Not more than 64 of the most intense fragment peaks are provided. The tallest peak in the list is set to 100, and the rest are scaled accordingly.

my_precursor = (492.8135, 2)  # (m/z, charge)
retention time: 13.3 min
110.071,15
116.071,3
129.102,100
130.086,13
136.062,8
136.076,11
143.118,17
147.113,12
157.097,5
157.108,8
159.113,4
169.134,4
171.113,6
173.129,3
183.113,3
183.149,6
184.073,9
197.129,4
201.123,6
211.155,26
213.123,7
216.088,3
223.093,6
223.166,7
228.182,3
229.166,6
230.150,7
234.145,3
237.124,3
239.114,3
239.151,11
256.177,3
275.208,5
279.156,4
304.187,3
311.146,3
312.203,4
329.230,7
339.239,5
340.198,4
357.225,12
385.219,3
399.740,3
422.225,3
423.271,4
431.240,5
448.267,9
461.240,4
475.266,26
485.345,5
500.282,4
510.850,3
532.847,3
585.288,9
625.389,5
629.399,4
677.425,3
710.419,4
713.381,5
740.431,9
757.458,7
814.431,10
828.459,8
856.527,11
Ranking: {"KVQGSPLKK": "probable"}
PTMs: none
Elemental formula: C44H81N13O12
Theoretical neutral mass: 983.6128 Da
Precursor mass error: -0.3 ppm
Matched intensity: 34%
Bond coverage: 6 of 8
Protein match: A-kinase anchor protein 12 (AKAP12, Q02952)
Protein positions: 510-518
Protein's organism: Homo sapiens
Observed mass: 983.612 Da
Order not shown by the fragments: G4-S5, P6-L7
Ions assigned:
mz,ion
129.10,y1-H2O
130.09,y1-NH3
147.11,y1
275.21,y2
485.35,y4
500.28,b5
629.40,y6
710.42,b7
740.43,y7-NH3
757.46,y7
856.53,y8
Probably mixed in: AVTKYTSSK (2+, m/z 492.77): b2 171.11, y2 234.15, y4 422.23, y5 585.29, y6 713.38, y7 814.43

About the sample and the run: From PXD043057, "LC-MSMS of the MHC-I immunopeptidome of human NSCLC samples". Organism(s): Homo sapiens. Sample conditions: material: lung tumor tissue; clinical group: non-small cell lung carcinoma; extract: MHC class I immunoprecipitation (W6/32), eluted peptides. Protease: none. Spectra from orbitrap.